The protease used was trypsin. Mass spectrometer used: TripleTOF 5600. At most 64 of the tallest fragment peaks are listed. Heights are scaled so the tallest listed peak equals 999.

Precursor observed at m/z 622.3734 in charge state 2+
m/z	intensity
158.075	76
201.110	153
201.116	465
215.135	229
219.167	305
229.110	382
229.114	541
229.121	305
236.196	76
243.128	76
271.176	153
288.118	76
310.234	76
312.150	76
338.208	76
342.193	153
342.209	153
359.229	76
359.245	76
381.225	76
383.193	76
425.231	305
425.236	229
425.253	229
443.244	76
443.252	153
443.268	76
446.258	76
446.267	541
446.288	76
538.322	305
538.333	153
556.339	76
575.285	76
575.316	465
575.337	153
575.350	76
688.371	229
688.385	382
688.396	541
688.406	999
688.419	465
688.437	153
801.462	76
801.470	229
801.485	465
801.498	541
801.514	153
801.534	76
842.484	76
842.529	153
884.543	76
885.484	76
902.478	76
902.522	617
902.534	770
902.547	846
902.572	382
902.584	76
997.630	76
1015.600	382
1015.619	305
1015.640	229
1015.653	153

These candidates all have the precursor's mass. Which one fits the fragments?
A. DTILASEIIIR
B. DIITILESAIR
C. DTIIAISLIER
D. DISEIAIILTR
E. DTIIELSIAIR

It's B: DIITILESAIR. Matched b and y ions per candidate: 2 for A, 12 for B, 2 for C, 2 for D and 4 for E.

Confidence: 0.99
Fragment ions: y3 = 359.25, y4 = 446.27, y5 = 575.32, y6 = 688.40, y7 = 801.49, y8 = 902.53, y9 = 1015.62, b2 = 229.12, b3 = 342.21, b4 = 443.25, b5 = 556.34, b8 = 885.48, y2-NH3 = 271.18, b4-H2O = 425.24, b5-H2O = 538.32, internal-ESA = 288.12